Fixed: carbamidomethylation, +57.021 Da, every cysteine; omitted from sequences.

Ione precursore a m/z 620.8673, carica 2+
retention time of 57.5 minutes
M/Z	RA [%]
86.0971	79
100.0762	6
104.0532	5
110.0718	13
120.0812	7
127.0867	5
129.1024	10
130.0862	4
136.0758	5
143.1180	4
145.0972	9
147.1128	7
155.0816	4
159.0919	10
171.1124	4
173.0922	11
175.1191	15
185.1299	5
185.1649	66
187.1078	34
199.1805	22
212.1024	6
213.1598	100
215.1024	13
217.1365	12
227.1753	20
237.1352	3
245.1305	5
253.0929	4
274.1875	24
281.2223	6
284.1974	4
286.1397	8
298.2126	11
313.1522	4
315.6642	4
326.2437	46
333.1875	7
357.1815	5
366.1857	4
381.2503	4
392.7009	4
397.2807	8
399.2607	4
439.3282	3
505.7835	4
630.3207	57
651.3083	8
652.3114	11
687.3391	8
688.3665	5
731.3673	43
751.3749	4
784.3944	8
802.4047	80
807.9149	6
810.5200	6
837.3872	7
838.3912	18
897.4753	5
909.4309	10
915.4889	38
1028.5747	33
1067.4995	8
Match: LVLLATPAEASR
Probability correct: 0.99
Alternatives: none
Modified residues: none; Molecular formula: C55H97N15O17; Error: +1.1 ppm; Matched intensity: 70%; Backbone bonds with an ion: 7 of 11; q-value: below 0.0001; Source protein: Semialdehyde dehydrogenase family protein (MXAN_2560, Q1D994); Location: 69-80; Organism: Myxococcus xanthus; Order not fixed by the main ion series: L1-V2, P7-E9, A10-S11
Fragment matches: 86.0971 imm. L/I | 145.0972 int AT-CO | 155.0816 int AT-H2O | 173.0922 int AT | 175.1191 y1 | 185.1299 int LA | 185.1649 a2 | 199.1805 int LL-CO | 213.1598 b2 | 227.1753 int LL | 298.2126 int LLA | 315.6642 y6++ | 326.2437 b3 | 333.1875 y3 | 357.1815 y7-H2O++ | 366.1857 y7++ | 392.7009 y8-H2O++ | 397.2807 int VLLA | 399.2607 int LLAT | 439.3282 b4 | 505.7835 y10-H2O++ | 630.3207 y6 | 731.3673 y7 | 784.3944 y8-H2O | 802.4047 y8 | 897.4753 y9-H2O | 915.4889 y9 | 1028.5747 y10

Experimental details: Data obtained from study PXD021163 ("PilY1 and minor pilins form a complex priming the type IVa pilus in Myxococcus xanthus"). The sample is from Myxococcus xanthus DK 1622. The sample: strain: DK1622 derivative. Proteolytic enzyme: trypsin. Recorded on Q Exactive.